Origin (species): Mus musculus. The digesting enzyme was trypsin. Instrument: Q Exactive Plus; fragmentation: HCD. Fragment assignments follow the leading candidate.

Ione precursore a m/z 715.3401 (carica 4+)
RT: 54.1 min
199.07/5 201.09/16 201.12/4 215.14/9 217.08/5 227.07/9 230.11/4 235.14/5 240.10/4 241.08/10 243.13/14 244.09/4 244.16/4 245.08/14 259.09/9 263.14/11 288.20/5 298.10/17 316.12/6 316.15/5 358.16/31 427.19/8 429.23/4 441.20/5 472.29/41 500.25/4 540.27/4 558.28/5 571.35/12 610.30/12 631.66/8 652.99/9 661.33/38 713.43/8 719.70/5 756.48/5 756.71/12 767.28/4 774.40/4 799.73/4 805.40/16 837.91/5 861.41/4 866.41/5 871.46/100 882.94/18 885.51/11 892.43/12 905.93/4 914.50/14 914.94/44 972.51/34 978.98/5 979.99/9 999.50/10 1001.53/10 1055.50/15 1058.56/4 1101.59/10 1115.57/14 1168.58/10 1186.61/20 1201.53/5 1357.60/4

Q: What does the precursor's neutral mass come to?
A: 2857.331 Da, i.e. (m/z − 1.00728) × 4.

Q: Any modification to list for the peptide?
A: Yes, the following: oxidation on M16.

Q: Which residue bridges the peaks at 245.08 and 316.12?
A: Observed difference: 71.04. Matching residue: alanine (A). Residue mass: 71.04.

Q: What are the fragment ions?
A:
472.29  y4
571.35  y5
756.48  y7
885.51  y8
1101.59  y10
837.91  y15++
866.41  y16++
914.94  y17++
610.30  y17+++
978.98  y18++
652.99  y18+++
719.70  y20+++
805.40  y22+++
245.08  b2
316.12  b3
882.94  y17-CH4SO++
905.93  y17-H2O++
227.07  b2-H2O
298.10  b3-H2O
217.08  a2

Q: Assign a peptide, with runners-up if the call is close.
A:
1) EDAEEQTVKPGPEEAM[Oxidation]SEEGKVPLSR (confidence 99%)

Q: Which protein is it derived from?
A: Microtubule-associated protein 1A (Map1a, Q9QYR6), residues 1036 to 1061.

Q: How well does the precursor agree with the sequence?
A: Expected m/z 715.3395; deviation +0.9 ppm.

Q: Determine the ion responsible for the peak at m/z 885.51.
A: The ion y8 gives the peak at m/z 885.51; it corresponds to the last 8 residues (EGKVPLSR), charge 1+.